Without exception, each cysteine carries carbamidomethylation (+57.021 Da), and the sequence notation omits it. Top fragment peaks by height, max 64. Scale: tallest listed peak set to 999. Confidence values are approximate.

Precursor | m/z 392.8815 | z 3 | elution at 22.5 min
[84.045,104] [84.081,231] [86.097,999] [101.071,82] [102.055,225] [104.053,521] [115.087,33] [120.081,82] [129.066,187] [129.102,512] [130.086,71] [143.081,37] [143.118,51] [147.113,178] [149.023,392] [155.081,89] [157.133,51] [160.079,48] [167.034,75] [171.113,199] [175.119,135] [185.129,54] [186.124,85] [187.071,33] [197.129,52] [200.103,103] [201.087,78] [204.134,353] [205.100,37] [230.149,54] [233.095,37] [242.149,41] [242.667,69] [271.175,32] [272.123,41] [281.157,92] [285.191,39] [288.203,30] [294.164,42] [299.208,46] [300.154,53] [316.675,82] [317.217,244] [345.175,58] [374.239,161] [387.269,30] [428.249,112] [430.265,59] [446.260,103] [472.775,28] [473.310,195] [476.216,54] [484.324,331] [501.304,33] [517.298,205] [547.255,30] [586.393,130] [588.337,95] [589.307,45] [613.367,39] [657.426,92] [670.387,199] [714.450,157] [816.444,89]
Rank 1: MTKDIAAELGK
Chance of being right: 0.99
Mods: none
Precursor mass error: +0.6 ppm
Cleavages seen: 9 of 10
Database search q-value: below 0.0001
From protein: DUF3606 domain-containing protein (CCNA_00428, A0A0H3C5V9)
Protein positions: 48-58
Protein's organism: Caulobacter vibrioides
Precursor neutral mass: 1175.623 Da
Annotation:
84.045 → imm E-H2O
84.081 → imm K-NH3
86.097 → imm L/I
102.055 → imm E
104.053 → imm M
129.102 → y1-H2O
130.086 → y1-NH3
147.113 → y1
186.124 → y2-H2O
204.134 → y2
205.100 → a2
233.095 → b2
272.123 → internal AAE
299.208 → y3-H2O
300.154 → internal DIA
317.217 → y3
345.175 → internal TKD
428.249 → y4-H2O
446.260 → y4
472.775 → y9++
476.216 → b4
517.298 → y5
588.337 → y6
589.307 → b5
816.444 → y8
Another precursor seems to contribute: AGALVGGIK (2+), giving b2 129.066, b3 200.103, y4 374.239, y5 473.310, y6 586.393, y7 657.426, y8 714.450

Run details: The sample derives from Caulobacter vibrioides. The study maps protein interaction partners of the cell-division regulator DipM and its autolysin targets in Caulobacter crescentus by crosslinking co-immunoprecipitation and mass spectrometry. These runs belong to the SdpA-FLAG bait experiment, in which the FLAG-tagged lytic transglycosylase SdpA is compared with an untagged SdpA control strain. Formaldehyde-crosslinked cells grown in M2G with xylose were lysed (French press, Triton X-100), anti-FLAG magnetic bead pull-down, on-bead trypsin digestion, C18 cleanup, LC-MS/MS on Q Exactive Plus. Recorded for this sample: strain: NA1000 derivative; material: cells; extract: anti-FLAG co-immunoprecipitation after formaldehyde crosslinking. Digested with trypsin. Instrument = Q Exactive Plus; fragmentation = HCD.